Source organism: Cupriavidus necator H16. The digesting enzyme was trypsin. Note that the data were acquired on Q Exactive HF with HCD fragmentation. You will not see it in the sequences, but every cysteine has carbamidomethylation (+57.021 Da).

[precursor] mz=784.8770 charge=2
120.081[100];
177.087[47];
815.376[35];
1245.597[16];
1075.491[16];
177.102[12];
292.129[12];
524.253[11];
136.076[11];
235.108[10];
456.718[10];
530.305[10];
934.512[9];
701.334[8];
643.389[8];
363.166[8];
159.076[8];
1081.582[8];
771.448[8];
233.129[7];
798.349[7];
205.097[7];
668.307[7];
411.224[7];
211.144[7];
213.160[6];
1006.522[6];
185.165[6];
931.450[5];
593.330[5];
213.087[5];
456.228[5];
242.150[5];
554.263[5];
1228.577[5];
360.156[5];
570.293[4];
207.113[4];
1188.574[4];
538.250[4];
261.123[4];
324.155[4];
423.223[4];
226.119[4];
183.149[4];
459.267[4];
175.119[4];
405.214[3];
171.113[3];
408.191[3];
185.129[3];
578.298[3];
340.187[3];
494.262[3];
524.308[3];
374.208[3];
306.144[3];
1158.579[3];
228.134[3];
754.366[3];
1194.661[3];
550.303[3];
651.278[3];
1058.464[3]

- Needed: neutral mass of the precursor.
  A neutral mass of 1567.739 Da follows from (m/z − 1.00728) × 2.

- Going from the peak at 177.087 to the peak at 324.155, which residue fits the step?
  That is a gap of 147.068, so it matches phenylalanine (F) (residue mass 147.068).

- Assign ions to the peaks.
  177.087 y2, 324.155 y3, 494.262 y5, 360.156 b3, 570.293 b5, 701.334 b6, 815.376 b7, 1075.491 b9, 1188.574 b10, 1245.597 b11, 159.076 y2-H2O, 306.144 y3-H2O, 363.166 y4-H2O, 798.349 b7-NH3, 1058.464 b9-NH3, 1228.577 b11-NH3, 171.113 internal LG, 177.102 internal GF-CO, 183.149 internal PL-CO, 205.097 internal GF, 207.113 internal FS-CO, 211.144 internal PL, 213.087 internal PD, 233.129 internal PY-CO, 235.108 internal FS, 261.123 internal PY, 292.129 internal GFS, 374.208 internal PYL, 405.214 internal LGFS, 423.223 internal PDPL, 456.228 internal PLMN, 554.263 internal PDPLM, 578.298 internal PYLGF, 668.307 internal PDPLMN, 120.081 immonium F, 136.076 immonium Y

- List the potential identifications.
  FPDPLMNPYLGFSA (almost certain)

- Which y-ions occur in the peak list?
  y2, y3 and y5.

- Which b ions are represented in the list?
  b3, b5, b6, b7, b9, b10 and b11.

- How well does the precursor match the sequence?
  m/z calculated: 784.8763. Resulting error: +0.9 ppm.